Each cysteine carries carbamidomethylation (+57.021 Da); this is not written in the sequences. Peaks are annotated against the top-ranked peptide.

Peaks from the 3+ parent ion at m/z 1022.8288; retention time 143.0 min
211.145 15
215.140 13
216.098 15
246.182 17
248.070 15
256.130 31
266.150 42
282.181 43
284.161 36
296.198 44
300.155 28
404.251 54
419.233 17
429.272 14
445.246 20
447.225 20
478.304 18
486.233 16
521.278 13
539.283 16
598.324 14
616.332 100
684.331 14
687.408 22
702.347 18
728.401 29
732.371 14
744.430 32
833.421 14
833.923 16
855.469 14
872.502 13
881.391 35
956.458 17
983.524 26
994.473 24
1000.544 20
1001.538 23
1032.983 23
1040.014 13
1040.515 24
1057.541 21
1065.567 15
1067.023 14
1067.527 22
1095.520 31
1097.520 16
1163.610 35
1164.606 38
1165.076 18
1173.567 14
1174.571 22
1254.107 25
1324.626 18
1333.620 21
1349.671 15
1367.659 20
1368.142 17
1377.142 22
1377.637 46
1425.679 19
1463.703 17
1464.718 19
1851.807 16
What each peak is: no assignments
Best candidate: unassigned
Observed mass: 3065.465 Da

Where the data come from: The enzyme used for digestion was trypsin. The peptide ions were fragmented by HCD; the mass spectrometer was Q Exactive HF.